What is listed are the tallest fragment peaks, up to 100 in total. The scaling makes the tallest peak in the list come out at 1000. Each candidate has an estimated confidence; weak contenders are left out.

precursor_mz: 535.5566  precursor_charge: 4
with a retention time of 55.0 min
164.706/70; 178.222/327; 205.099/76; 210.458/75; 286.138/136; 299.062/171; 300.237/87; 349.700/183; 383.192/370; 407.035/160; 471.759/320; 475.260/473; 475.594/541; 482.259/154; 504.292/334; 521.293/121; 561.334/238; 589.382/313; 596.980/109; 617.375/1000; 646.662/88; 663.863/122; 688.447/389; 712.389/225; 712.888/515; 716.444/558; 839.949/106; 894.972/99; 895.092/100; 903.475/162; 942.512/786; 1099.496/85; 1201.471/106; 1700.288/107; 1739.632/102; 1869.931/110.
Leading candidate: RSFILVPGIDVPFHSSVLR
Confidence: 0.90
Modifications: none | Chemical formula: C100H159N27O25 | Monoisotopic mass: 2138.2000 Da | Mass error: -1.3 ppm | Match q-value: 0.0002 | Protein's organism: Mycolicibacterium smegmatis | Neutral mass: 2138.197 Da | Order not shown by the fragments: R1-I4, G8-D10, P12-F13, S15-R19
Fragment annotation:
| m/z | ion |
|---|---|
| 286.14 | internal GID |
| 349.70 | y6++ |
| 383.19 | internal PGID |
| 471.76 | y8++ |
| 475.26 | y13+++ |
| 475.59 | y13+++ 13C |
| 482.26 | internal PGIDV |
| 504.29 | b4 |
| 521.29 | y9++ |
| 561.33 | y5 |
| 589.38 | a5 |
| 617.38 | b5 |
| 663.86 | y12++ |
| 688.45 | a6 |
| 712.39 | y13++ |
| 716.44 | b6 |
| 942.51 | y8 |

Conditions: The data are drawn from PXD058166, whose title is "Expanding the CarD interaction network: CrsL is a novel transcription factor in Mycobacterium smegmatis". Sample from Mycolicibacterium smegmatis. The proteins were cleaved with trypsin. Acquisition: HCD on Orbitrap Fusion Lumos.